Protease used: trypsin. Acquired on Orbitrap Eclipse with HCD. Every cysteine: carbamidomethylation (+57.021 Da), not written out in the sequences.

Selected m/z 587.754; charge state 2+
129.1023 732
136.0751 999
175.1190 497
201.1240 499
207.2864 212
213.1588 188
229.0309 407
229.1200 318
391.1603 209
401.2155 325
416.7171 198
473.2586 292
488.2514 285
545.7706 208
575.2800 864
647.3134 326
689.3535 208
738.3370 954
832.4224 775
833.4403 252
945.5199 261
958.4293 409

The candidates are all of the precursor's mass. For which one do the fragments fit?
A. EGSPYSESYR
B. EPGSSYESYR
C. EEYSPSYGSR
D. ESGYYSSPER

The answer is ESGYYSSPER, option D. Ion types: b and y; matched: 1 for A, 1 for B, 1 for C and 6 for D.

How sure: 99%
Fragment assignments: 136.0751 immonium Y; 738.3370 y6; 575.2800 y5; 175.1190 y1; 958.4293 y8; 401.2155 y3; 488.2514 y4